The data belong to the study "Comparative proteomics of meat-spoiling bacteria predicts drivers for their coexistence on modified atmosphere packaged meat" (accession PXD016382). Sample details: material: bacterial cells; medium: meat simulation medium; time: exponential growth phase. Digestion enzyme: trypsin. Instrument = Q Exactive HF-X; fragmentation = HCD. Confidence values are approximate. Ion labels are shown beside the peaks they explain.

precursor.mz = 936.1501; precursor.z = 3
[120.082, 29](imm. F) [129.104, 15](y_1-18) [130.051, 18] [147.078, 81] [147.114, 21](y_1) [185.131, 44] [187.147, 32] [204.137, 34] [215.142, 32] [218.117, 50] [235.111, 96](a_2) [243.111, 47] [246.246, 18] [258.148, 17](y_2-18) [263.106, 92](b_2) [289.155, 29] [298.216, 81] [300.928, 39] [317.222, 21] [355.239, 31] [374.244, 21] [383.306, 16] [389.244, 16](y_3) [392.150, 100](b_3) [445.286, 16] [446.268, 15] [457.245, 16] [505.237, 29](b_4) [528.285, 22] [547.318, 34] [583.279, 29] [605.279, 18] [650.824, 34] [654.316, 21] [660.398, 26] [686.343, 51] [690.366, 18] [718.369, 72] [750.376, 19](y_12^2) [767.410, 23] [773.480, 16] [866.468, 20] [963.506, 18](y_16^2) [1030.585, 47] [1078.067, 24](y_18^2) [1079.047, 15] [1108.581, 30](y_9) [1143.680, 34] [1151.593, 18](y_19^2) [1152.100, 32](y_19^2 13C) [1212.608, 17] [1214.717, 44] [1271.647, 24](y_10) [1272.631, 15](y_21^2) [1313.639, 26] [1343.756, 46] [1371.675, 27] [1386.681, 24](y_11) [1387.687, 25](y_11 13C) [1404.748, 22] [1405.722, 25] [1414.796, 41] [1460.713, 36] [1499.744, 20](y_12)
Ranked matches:
1. DFELFTQAELLLDYPN[Deamidated]HQEIIEK [0.70]
2. DFELFTQAELLLDYPNHQ[Deamidated]EIIEK [0.10]
3. something else [0.20]